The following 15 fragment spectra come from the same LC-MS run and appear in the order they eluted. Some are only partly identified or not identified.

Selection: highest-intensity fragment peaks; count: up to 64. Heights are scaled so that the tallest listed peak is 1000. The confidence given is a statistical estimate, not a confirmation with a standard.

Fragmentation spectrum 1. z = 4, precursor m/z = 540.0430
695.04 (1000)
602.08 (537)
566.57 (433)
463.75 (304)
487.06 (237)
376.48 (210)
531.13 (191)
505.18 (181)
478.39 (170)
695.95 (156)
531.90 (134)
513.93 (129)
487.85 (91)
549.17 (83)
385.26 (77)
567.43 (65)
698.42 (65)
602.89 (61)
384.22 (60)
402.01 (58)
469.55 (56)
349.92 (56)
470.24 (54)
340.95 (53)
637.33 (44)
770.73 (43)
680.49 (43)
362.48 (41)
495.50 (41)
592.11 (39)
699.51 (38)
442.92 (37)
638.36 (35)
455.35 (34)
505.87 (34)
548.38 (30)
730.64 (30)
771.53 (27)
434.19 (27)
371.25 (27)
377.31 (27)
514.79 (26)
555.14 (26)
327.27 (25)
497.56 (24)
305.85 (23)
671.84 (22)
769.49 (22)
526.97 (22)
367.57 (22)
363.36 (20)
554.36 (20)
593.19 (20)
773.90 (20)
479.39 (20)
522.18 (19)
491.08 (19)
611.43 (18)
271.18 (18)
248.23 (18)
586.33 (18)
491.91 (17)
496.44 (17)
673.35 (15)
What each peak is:
- y(10)²⁺, 531.13
- y(11)²⁺, 566.57
- y(14)²⁺, 695.04
- y(14)³⁺, 463.75
- b(4), 384.22
- b(7), 698.42
- b(10)²⁺, 478.39
- b(11)²⁺, 513.93
- b(12)²⁺, 549.17
- b(11)-H2O²⁺ or b(11)-NH3²⁺, 505.18
- y(12)²⁺ or y(5), 602.08
- b(7) isotope, 699.51
What it could be:
#1 KAAILNSAN(deam)AAAANTTAKPETK | secure

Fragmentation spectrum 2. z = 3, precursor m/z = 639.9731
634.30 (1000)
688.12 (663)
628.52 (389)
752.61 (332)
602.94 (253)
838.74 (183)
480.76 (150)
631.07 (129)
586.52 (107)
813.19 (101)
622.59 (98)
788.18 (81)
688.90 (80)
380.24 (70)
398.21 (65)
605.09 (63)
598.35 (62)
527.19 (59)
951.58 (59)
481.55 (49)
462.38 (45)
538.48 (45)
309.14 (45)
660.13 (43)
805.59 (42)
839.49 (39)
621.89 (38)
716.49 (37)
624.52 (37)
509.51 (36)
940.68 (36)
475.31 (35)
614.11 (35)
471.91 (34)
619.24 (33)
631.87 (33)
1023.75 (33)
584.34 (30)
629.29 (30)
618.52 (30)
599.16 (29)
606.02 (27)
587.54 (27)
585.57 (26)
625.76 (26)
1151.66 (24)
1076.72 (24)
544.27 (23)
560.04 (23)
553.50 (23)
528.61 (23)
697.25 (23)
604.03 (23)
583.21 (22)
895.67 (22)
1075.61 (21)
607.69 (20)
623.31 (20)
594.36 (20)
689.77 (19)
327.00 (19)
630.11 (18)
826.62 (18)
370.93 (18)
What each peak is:
- y(8)²⁺, 480.76
- y(9), 1075.61
- y(9)²⁺, 538.48
- y(10)²⁺, 602.94
- y(12)²⁺, 688.12
- y(13)²⁺, 752.61
- y(14)²⁺, 788.18
- y(15)²⁺, 838.74
- y(16)²⁺, 895.67
- b(4)-NH3, 398.21
- b(5)-NH3, 527.19
- b(6)-H2O, 583.21
- parent-H2O³⁺, 634.30
What it could be:
#1 QNTAEGIEN(deam)EINKAEEK | favoured
#2 QNTAEGIENEIN(deam)KAEEK | outside chance
The peaks do not settle the modification site.

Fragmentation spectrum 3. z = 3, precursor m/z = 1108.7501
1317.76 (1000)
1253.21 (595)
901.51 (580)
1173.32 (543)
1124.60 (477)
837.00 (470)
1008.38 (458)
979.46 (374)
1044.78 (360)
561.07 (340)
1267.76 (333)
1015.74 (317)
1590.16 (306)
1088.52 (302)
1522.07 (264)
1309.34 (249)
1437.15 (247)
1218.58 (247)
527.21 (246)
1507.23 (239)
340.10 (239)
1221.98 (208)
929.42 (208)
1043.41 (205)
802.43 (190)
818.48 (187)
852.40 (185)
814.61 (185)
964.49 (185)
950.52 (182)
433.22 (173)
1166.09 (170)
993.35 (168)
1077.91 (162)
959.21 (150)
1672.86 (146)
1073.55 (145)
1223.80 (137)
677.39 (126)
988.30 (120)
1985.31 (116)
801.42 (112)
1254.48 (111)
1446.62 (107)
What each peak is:
- y(9), 993.35
- y(18)²⁺, 1015.74
- y(19)²⁺, 1044.78
- y(20)²⁺, 1124.60
- y(21)²⁺, 1173.32
- y(22)²⁺, 1253.21
- y(23)²⁺, 1317.76
- y(25)³⁺, 964.49
- b(4), 433.22
- b(8), 979.46
- b(20)²⁺, 1166.09
- b(21)²⁺, 1223.80
- y(25)-H2O²⁺, 1437.15
- b(7)-H2O, 801.42
What it could be:
#1 ESSEEQEC(cam)PC(cam)GDDEPESHIDDSDM(ox)PDGLK via the M+1 peak | probable

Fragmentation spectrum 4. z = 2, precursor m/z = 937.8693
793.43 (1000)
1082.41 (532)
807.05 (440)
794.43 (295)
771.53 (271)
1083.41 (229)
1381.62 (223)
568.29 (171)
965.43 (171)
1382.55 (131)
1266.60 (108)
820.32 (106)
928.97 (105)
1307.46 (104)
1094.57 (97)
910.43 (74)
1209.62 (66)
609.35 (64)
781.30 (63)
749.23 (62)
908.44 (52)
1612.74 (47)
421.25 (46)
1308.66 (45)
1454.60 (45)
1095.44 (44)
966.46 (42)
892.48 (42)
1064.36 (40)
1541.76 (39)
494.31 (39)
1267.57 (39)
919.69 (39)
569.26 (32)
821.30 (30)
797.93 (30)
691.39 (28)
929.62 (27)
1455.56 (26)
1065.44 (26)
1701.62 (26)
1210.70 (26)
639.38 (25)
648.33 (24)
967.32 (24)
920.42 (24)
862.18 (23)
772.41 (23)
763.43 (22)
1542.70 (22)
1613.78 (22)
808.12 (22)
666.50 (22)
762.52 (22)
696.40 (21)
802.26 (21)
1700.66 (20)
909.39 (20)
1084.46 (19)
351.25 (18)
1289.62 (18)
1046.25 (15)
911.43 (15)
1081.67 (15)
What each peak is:
- y(3), 421.25
- y(4), 568.29
- y(5), 639.38
- y(6), 696.40
- y(7), 793.43
- y(8), 908.44
- y(9), 965.43
- y(10), 1094.57
- y(11), 1209.62
- y(12), 1266.60
- y(13), 1381.62
- y(13)²⁺, 691.39
- y(14), 1541.76
- y(14)²⁺, 771.53
- y(15), 1612.74
- y(15)²⁺, 807.05
- b(4), 494.31
- b(5), 609.35
- b(7), 781.30
- b(8), 910.43
- b(10), 1082.41
- b(13), 1307.46
- b(14), 1454.60
- b(16), 1700.66
- b(6)-H2O, 648.33
- b(7)-H2O, 763.43
- b(8)-H2O, 892.48
- b(10)-H2O, 1064.36
- b(13)-H2O, 1289.62
- parent-H2O²⁺, 928.97
- y(4) isotope, 569.26
- y(7) isotope, 794.43
- y(8) isotope, 909.39
- b(8) isotope, 911.43
- y(9) isotope, 966.46
- b(10) isotope, 1083.41
- y(10) isotope, 1095.44
- y(11) isotope, 1210.70
- y(12) isotope, 1267.57
- b(13) isotope, 1308.66
- y(13) isotope, 1382.55
- b(14) isotope, 1455.56
- y(14) isotope, 1542.70
- y(15) isotope, 1613.78
- b(16) isotope, 1701.62
What it could be:
#1 YVAC(cam)N(deam)GDEGDPGAFMDR | secure

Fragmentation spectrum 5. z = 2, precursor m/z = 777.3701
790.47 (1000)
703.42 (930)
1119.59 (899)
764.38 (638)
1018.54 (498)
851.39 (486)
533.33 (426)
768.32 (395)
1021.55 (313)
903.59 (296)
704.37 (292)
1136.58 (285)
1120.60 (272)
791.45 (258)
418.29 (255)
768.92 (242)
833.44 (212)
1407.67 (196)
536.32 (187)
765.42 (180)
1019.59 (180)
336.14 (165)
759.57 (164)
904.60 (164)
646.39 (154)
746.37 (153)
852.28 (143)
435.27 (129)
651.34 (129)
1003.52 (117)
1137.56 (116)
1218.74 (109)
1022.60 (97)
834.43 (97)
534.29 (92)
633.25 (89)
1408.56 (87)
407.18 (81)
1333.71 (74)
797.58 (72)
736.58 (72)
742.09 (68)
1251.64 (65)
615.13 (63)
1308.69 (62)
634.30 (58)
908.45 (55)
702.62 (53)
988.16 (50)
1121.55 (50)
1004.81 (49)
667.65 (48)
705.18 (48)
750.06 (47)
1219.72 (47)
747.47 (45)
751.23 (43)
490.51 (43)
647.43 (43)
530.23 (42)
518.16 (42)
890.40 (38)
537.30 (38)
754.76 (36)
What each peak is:
- y(4), 418.29
- y(5), 533.33
- y(6), 646.39
- y(7), 703.42
- y(8), 790.47
- y(9), 903.59
- y(10), 1018.54
- y(11), 1119.59
- y(12), 1218.74
- y(13), 1333.71
- b(3), 336.14
- b(4), 435.27
- b(5), 536.32
- b(6), 651.34
- b(7), 764.38
- b(8), 851.39
- b(9), 908.45
- b(10), 1021.55
- b(11), 1136.58
- b(12), 1251.64
- b(13), 1308.69
- b(14), 1407.67
- b(5)-H2O, 518.16
- b(6)-H2O, 633.25
- b(7)-H2O, 746.37
- b(8)-H2O, 833.44
- b(9)-H2O, 890.40
- b(10)-H2O, 1003.52
- a(4), 407.18
- parent-H2O²⁺, 768.32
- y(5) isotope, 534.29
- b(5) isotope, 537.30
- y(6) isotope, 647.43
- y(7) isotope, 704.37
- b(7)-H2O isotope, 747.47
- b(7) isotope, 765.42
- y(8) isotope, 791.45
- b(8)-H2O isotope, 834.43
- b(8) isotope, 852.28
- y(9) isotope, 904.60
- y(10) isotope, 1019.59
- b(10) isotope, 1022.60
- y(11) isotope, 1120.60
- b(11) isotope, 1137.56
- y(12) isotope, 1219.72
- b(14) isotope, 1408.56
What it could be:
#1 GYDVTDLSGLDN(deam)GVK | secure

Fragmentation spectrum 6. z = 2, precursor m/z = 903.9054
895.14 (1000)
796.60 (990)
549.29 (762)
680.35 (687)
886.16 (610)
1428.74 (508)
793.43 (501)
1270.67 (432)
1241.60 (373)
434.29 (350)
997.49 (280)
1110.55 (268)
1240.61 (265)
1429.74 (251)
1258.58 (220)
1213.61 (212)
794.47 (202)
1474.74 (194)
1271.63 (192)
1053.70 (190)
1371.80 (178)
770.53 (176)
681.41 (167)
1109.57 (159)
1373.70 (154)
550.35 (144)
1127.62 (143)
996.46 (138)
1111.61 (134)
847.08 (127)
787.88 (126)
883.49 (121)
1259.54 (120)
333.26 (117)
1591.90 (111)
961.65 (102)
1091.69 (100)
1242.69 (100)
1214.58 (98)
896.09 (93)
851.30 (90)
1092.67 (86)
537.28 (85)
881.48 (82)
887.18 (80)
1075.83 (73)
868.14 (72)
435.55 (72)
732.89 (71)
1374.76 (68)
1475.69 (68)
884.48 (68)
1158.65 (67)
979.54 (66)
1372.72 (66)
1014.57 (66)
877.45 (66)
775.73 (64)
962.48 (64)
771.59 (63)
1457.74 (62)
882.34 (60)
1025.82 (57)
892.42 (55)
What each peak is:
- y(3), 333.26
- y(4), 434.29
- y(5), 549.29
- y(6), 680.35
- y(7), 793.43
- y(9), 1053.70
- y(10), 1213.61
- y(11), 1270.67
- y(12), 1371.80
- y(13), 1428.74
- y(14), 1591.90
- y(14)²⁺, 796.60
- y(15)²⁺, 847.08
- b(5), 537.28
- b(9), 1014.57
- b(10), 1127.62
- b(11), 1258.58
- b(12), 1373.70
- b(13), 1474.74
- b(8)-H2O, 883.49
- b(9)-H2O, 996.46
- b(9)-NH3, 997.49
- b(10)-H2O, 1109.57
- b(10)-NH3, 1110.55
- b(11)-H2O, 1240.61
- b(11)-NH3, 1241.60
- b(13)-NH3, 1457.74
- parent-H2O²⁺, 895.14
- y(5) isotope, 550.35
- y(6) isotope, 681.41
- y(7) isotope, 794.47
- b(10)-NH3 isotope, 1111.61
- y(10) isotope, 1214.58
- b(11)-NH3 isotope, 1242.69
- b(11) isotope, 1259.54
- y(11) isotope, 1271.63
- y(12) isotope, 1372.72
- b(12) isotope, 1374.76
- y(13) isotope, 1429.74
- b(13) isotope, 1475.69
What it could be:
#1 NTYGTGC(cam)FLLMN(deam)TGEK | secure

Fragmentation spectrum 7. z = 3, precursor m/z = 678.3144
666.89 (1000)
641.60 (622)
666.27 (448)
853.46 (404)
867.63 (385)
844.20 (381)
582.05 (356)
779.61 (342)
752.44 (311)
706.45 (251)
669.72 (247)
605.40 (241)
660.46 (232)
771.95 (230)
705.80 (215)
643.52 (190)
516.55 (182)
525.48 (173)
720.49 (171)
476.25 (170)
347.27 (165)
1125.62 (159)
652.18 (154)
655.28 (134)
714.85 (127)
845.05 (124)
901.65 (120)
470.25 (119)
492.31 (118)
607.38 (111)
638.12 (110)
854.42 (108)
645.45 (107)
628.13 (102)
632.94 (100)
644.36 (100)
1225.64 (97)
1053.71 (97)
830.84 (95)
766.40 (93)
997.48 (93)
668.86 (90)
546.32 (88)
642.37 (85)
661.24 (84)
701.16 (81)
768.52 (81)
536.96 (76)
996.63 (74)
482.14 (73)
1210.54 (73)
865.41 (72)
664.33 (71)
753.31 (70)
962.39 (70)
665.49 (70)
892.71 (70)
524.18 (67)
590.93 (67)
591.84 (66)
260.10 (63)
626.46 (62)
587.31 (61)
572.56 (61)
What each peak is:
- y(3), 347.27
- y(4), 476.25
- y(5), 605.40
- y(6), 752.44
- y(7), 853.46
- b(9)²⁺, 482.14
- b(10)²⁺, 525.48
- b(11)²⁺, 590.93
- b(12)²⁺, 641.60
- b(13)²⁺, 714.85
- b(14)²⁺, 779.61
- b(15)²⁺, 844.20
- b(16)²⁺, 901.65
- y(5)-H2O, 587.31
- y(12)-H2O²⁺, 668.86
- b(10)-H2O²⁺, 516.55
- b(11)-H2O²⁺, 582.05
- b(16)-H2O²⁺, 892.71
- y(6) isotope, 753.31
- y(7) isotope, 854.42
What it could be:
#1 EHSDLPVIASMTFEEN(deam)GR | secure

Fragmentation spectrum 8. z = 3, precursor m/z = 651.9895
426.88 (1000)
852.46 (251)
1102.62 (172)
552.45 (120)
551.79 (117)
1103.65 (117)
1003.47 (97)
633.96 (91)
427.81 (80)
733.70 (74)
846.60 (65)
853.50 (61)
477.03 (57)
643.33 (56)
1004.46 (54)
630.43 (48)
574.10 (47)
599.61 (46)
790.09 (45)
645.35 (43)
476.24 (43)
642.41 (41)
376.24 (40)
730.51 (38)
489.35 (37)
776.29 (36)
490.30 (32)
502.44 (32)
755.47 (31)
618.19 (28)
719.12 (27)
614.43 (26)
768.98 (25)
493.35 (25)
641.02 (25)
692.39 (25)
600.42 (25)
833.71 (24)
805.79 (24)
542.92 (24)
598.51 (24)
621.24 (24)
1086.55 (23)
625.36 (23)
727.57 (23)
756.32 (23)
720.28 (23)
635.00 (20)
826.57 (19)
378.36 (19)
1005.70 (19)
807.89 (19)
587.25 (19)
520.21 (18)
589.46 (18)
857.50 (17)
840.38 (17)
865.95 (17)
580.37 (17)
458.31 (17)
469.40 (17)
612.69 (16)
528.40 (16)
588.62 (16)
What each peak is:
- y(7), 755.47
- y(8), 852.46
- y(8)²⁺, 426.88
- y(15)²⁺, 790.09
- y(16)²⁺, 846.60
- b(3), 376.24
- b(4), 489.35
- b(9), 1003.47
- b(10), 1102.62
- b(10)²⁺, 551.79
- y(8) isotope, 853.50
- b(9) isotope, 1004.46
- b(10) isotope, 1103.65
What it could be:
#1 DFLIN(deam)DNAVVPPAPEGER | favoured
#2 DFLINDN(deam)AVVPPAPEGER | outside chance
The peaks do not settle the modification site.

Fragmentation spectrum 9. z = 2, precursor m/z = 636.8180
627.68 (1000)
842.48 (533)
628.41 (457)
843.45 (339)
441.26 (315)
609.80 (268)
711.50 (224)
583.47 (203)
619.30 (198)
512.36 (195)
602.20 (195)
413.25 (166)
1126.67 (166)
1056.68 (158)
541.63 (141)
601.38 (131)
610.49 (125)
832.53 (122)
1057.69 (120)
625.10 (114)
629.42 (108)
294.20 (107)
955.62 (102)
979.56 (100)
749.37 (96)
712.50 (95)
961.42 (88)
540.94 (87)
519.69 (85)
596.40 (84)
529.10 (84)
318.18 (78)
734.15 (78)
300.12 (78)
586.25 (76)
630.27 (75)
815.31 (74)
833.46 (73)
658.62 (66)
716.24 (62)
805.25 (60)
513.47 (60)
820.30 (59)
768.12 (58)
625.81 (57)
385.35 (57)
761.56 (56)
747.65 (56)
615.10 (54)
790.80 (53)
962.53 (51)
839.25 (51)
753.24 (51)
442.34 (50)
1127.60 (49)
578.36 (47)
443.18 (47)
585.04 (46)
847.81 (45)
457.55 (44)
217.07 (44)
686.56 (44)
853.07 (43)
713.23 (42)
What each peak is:
- y(2), 294.20
- y(3), 441.26
- y(4), 512.36
- y(5), 583.47
- y(6), 711.50
- y(7), 842.48
- y(8), 955.62
- y(9), 1056.68
- y(9)²⁺, 529.10
- b(2), 217.07
- b(3), 318.18
- b(7), 761.56
- b(8), 832.53
- b(9), 979.56
- b(10), 1126.67
- b(4)-H2O, 413.25
- parent-H2O²⁺, 627.68
- y(3) isotope, 442.34
- y(4) isotope, 513.47
- y(6) isotope, 712.50
- b(8) isotope, 833.46
- y(7) isotope, 843.45
- y(9) isotope, 1057.69
- b(10) isotope, 1127.60
What it could be:
#1 TN(deam)TIMQAAFFK | secure

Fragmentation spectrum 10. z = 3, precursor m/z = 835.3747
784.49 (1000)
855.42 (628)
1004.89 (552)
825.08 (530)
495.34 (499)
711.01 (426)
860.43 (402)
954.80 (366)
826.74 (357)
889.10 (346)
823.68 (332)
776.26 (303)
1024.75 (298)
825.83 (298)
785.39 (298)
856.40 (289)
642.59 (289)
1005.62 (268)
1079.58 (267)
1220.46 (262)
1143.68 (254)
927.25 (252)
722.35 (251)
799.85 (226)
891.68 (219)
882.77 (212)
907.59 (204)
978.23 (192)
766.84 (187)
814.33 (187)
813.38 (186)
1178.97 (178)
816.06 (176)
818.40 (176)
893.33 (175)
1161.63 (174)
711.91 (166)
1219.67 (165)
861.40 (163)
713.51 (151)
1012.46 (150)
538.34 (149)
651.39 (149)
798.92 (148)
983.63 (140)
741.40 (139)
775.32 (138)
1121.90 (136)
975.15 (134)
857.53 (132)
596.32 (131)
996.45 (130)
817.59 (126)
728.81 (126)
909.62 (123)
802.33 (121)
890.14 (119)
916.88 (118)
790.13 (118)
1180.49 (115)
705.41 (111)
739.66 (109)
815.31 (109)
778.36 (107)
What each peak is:
- y(5), 495.34
- y(6), 596.32
- y(8), 784.49
- y(9), 855.42
- y(16)²⁺, 798.92
- y(18)²⁺, 891.68
- y(19)²⁺, 927.25
- y(20)²⁺, 983.63
- y(22)²⁺, 1121.90
- b(4), 538.34
- b(5), 651.39
- b(6), 722.35
- b(8), 907.59
- b(10), 1079.58
- b(13)²⁺, 711.01
- b(14)²⁺, 775.32
- b(15)²⁺, 825.08
- b(16)²⁺, 860.43
- b(17)²⁺, 889.10
- b(19)²⁺, 1004.89
- b(22)²⁺, 1143.68
- b(6)-NH3, 705.41
- b(18)²⁺ or y(10), 954.80
- y(8) isotope, 785.39
- y(9) isotope, 856.40
What it could be:
#1 NFFELAGQGDPEDEVAGMTGGYAK via the M+1 peak | probable

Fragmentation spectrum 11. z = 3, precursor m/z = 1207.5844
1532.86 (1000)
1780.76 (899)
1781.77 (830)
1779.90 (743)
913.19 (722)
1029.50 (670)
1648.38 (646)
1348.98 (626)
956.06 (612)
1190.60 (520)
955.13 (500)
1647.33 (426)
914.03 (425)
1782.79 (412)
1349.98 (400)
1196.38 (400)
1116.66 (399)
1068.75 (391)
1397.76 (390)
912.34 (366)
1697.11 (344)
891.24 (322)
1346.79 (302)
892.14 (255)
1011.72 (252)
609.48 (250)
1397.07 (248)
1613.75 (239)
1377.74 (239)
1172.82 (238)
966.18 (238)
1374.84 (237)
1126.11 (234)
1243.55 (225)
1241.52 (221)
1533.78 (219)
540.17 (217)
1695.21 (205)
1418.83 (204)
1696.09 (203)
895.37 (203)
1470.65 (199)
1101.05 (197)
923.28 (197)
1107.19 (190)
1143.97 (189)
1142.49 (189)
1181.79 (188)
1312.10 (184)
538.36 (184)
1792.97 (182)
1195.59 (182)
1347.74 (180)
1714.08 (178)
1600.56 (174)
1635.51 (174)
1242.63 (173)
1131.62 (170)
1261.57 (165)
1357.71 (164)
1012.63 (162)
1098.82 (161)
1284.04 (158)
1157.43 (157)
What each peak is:
- y(4), 538.36
- y(5), 609.48
- y(10), 1142.49
- y(11), 1243.55
- y(16), 1780.76
- y(16)²⁺, 891.24
- y(17)²⁺, 955.13
- y(18)²⁺, 1011.72
- y(19)²⁺, 1068.75
- y(24)²⁺, 1346.79
- y(25)²⁺, 1397.07
- y(28)²⁺, 1532.86
- y(32)³⁺, 1131.62
- b(25)²⁺, 1284.04
- b(6)-NH3, 540.17
- b(13)-NH3, 1241.52
- b(13)-NH3 isotope, 1242.63
- y(16) isotope, 1781.77
What it could be:
#1 QTVGGNGDVTAEELLN(deam)LKPDLVITSSDEDAEAYR | uncertain
#2 QTVGGN(deam)GDVTAEELLNLKPDLVITSSDEDAEAYR | outside chance
The peaks do not settle the modification site.

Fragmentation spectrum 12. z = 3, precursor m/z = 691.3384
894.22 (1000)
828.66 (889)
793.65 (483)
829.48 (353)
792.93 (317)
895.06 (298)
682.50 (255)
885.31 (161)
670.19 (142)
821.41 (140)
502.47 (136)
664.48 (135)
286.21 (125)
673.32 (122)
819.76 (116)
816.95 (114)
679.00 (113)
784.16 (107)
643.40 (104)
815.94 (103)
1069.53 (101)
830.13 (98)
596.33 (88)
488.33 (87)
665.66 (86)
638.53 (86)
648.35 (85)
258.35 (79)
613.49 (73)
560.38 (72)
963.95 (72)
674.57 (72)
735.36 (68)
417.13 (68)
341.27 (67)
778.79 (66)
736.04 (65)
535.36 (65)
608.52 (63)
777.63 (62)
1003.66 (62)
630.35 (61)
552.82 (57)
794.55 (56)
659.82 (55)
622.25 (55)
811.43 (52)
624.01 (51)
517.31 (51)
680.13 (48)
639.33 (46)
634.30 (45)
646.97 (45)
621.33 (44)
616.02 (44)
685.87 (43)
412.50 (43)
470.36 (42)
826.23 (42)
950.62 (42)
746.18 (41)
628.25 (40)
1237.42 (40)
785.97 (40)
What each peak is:
- y(5), 517.31
- y(6), 664.48
- y(7), 777.63
- y(9), 1003.66
- y(9)²⁺, 502.47
- y(11)²⁺, 621.33
- y(12)²⁺, 679.00
- y(14)²⁺, 792.93
- y(15)²⁺, 828.66
- y(16)²⁺, 894.22
- y(16)³⁺, 596.33
- b(3), 286.21
- b(4), 417.13
- b(5), 488.33
- b(10), 1069.53
- b(10)²⁺, 535.36
- b(12)²⁺, 648.35
- y(12)-H2O²⁺, 670.19
- y(14)-H2O²⁺, 784.16
- y(15)-H2O²⁺, 819.76
- b(5)-H2O, 470.36
- a(3), 258.35
What it could be:
#1 N(deam)GLMADIDHTPEIFEAGIK | probable

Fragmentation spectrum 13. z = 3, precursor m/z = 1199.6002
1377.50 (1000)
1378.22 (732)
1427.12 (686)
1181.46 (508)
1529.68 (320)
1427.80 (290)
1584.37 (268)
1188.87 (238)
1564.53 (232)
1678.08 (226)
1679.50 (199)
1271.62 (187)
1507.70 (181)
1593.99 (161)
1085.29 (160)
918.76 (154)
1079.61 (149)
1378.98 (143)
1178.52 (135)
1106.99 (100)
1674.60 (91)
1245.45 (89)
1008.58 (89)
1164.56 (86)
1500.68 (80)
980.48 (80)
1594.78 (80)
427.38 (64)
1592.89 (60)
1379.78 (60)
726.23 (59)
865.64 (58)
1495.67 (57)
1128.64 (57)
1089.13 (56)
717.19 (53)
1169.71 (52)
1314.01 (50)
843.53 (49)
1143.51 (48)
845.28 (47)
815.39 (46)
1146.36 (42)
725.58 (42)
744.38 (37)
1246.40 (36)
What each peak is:
- y(9), 980.48
- y(20)²⁺, 1106.99
- y(21)²⁺, 1164.56
- y(23)²⁺, 1271.62
- y(25)²⁺, 1377.50
- y(25)³⁺, 918.76
- y(26)²⁺, 1427.12
- y(27)²⁺, 1500.68
- y(28)²⁺, 1529.68
- y(29)²⁺, 1564.53
- b(8), 744.38
- b(9), 843.53
- y(30)-H2O²⁺, 1584.37
- b(32)-H2O²⁺, 1674.60
- a(9), 815.39
- a(12), 1128.64
- y(15) or y(32)²⁺, 1678.08
What it could be:
#1 IQGIGAGFVPDTLN(deam)TGVYDEIIKVDNEDAFATGR | favoured
#2 IQGIGAGFVPDTLNTGVYDEIIKVDN(deam)EDAFATGR | outside chance
The peaks do not settle the modification site.

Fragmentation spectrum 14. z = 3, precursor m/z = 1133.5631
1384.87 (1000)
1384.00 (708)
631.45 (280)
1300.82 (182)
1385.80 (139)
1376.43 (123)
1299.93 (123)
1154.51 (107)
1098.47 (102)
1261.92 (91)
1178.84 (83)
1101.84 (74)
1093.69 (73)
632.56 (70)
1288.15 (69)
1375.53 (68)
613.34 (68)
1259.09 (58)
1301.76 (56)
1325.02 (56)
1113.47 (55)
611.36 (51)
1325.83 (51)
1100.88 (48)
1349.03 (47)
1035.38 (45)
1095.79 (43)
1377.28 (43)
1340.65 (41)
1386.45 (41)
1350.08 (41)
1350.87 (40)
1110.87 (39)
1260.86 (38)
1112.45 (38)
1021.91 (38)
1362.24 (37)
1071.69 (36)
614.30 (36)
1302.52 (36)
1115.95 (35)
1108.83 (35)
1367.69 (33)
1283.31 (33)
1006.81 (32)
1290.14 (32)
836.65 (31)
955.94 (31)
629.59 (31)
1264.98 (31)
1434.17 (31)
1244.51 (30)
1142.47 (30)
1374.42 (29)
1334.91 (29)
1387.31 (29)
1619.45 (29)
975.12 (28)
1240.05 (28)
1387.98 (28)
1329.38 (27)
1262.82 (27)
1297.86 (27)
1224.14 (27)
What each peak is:
- y(23)²⁺, 1178.84
- y(25)²⁺, 1299.93
- y(27)²⁺, 1384.87
- y(28)²⁺, 1434.17
What it could be:
#1 LSENSVAVIEGVMGLYDGHGLETDVGSSAYLSK via the M+1 peak | uncertain
#2 LSEN(deam)SVAVIEGVMGLYDGHGLETDVGSSAYLSK | outside chance
The 1 Da shift has two readings: isotope or deamidation.

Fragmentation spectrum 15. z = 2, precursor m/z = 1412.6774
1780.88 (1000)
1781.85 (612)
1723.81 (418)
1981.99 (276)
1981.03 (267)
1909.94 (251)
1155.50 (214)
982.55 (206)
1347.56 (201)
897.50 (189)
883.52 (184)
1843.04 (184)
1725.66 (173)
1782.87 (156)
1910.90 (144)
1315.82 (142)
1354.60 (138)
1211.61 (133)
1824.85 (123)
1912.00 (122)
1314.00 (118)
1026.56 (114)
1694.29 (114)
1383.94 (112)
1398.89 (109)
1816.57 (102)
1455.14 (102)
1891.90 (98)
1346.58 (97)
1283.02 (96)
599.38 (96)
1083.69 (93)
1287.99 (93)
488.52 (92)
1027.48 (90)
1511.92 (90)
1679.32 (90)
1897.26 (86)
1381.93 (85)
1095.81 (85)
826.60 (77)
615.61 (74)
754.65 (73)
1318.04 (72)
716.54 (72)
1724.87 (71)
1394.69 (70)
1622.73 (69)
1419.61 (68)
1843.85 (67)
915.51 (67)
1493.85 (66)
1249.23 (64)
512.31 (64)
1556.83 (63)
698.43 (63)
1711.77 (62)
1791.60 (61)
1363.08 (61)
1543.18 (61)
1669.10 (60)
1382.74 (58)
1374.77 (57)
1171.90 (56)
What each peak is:
- y(4), 512.31
- y(6), 754.65
- y(7), 883.52
- y(8), 982.55
- y(12), 1382.74
- y(13), 1511.92
- y(15), 1723.81
- y(16), 1780.88
- y(17), 1909.94
- y(18), 1981.03
- y(22)²⁺, 1211.61
- b(7), 716.54
- b(9), 915.51
- y(13)-H2O, 1493.85
- y(17)-H2O, 1891.90
- b(6)-H2O, 599.38
- b(7)-H2O, 698.43
- b(8)-H2O, 826.60
- b(9)-H2O, 897.50
- b(10)-H2O, 1026.56
- b(17)-H2O, 1711.77
- b(18)-H2O, 1824.85
- y(20)-H2O²⁺ or y(9), 1095.81
- y(15) isotope, 1724.87
- y(16) isotope, 1781.85
- y(17) isotope, 1910.90
- y(18) isotope, 1981.99
What it could be:
#1 N(deam)GETITVQAEGPDEDTAIVELEAFFK | probable

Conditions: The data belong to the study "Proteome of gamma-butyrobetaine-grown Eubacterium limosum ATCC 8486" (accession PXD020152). In terms of species, the sample is from Eubacterium limosum. Experimental condition: strain: ATCC 8486; genome: CP019962.1; material: cells; treatment: gamma-butyrobetaine as growth substrate; dose: 50 mM; medium: defined anaerobic low salt medium. Digested with trypsin. MS used: Orbitrap Fusion. Fragment masses are of low resolution, good to about 0.5 m/z.